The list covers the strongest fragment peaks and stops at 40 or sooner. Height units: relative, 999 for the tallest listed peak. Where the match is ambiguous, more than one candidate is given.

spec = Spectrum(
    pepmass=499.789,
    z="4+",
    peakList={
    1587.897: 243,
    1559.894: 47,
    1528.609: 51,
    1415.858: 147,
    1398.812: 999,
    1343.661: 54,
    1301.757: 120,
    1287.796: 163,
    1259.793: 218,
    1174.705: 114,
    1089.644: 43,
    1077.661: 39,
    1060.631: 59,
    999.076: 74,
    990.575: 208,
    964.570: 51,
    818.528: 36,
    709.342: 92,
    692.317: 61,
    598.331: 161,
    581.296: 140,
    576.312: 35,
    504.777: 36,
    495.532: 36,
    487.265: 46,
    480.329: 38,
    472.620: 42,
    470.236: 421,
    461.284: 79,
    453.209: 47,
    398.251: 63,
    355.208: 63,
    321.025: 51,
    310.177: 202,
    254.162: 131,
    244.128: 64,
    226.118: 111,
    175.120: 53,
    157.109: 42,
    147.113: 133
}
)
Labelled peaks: 147.113 -> y1+, 310.177 -> y2+, 581.296 -> y4+, 1301.757 -> y10+, 1398.812 -> y11+, 254.162 -> b2+, 355.208 -> b3+, 470.236 -> b4+, 598.331 -> b5+, 964.570 -> b8+, 1077.661 -> b9+, 1174.705 -> b10+, 1287.796 -> b11+, 1415.858 -> b12+, 472.620 -> b12+++, 1587.897 -> b13+, 453.209 -> b4-NH3+, 1060.631 -> b9-NH3+, 1259.793 -> a11+, 1559.894 -> a13+, 495.532 -> precursor-NH3++++, 244.128 -> DK internal, 480.329 -> PLRL internal
Peptide candidates:
- RPTDKPLRLPLQD[+57.0215]VYK | fairly confident
Mods: carbamidomethylation on D13 | Chemical formula: C90H150N26O25 | Calculated mass: 1995.1265 Da | Bond coverage: 13 of 15 | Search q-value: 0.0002 | Precursor neutral mass: 1995.127 Da | Order not shown by the fragments: R1-P2, L7-R8

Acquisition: The sample was taken from Verticillium dahliae JR2. Conditions of this sample: strain: JR2; material: mycelium; medium: simulated xylem medium; time: 2 days; extract: GFP pull-down eluate. The enzyme used for digestion was trypsin. What were the spectra measured on? Q Exactive HF. These are deconvoluted peaks, so an ion of higher charge, the precursor included, can appear at its 1+ m/z.